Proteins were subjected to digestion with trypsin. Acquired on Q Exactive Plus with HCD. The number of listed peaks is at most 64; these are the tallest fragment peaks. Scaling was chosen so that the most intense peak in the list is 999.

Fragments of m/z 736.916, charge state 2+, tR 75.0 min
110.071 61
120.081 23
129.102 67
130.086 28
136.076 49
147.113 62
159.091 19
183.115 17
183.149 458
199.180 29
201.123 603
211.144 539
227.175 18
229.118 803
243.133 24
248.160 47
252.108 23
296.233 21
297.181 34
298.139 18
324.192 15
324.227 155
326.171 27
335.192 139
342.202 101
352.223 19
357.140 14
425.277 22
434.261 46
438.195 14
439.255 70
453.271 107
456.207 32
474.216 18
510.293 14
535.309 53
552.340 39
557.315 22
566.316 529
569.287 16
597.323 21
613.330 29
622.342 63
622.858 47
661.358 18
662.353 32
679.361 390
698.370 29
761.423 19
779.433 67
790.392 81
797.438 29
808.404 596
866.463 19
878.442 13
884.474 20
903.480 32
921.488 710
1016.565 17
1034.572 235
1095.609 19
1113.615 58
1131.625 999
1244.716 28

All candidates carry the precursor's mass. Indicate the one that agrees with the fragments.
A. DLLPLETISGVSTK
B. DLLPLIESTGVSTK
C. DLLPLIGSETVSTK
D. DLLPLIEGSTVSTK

D

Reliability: confident
Marked peaks: y_1-H2O = 129.102 | y_1-NH3 = 130.086 | y_1 = 147.113 | int(LP-CO) = 183.149 | int(LL-CO) = 199.180 | a_2 = 201.123 | int(LP) = 211.144 | int(LL) = 227.175 | b_2 = 229.118 | int(IE) = 243.133 | y_2 = 248.160 | b_3-H2O = 324.192 | int(LLP) = 324.227 | y_3 = 335.192 | b_3 = 342.202 | y_4 = 434.261 | b_4 = 439.255 | int(PLIE) = 453.271 | int(PLIEG) = 510.293 | y_5 = 535.309 | b_5 = 552.340 | y_11-H2O++ = 557.315 | y_11++ = 566.316 | int(PLIEGS) = 597.323 | y_6 = 622.342 | y_12++ = 622.858 | y_7-H2O = 661.358 | y_7 = 679.361 | y_8-H2O = 790.392 | y_8 = 808.404 | y_9-H2O = 903.480 | y_9 = 921.488 | y_10-H2O = 1016.565 | y_10 = 1034.572 | y_11-H2O = 1113.615 | y_11 = 1131.625 | y_12 = 1244.716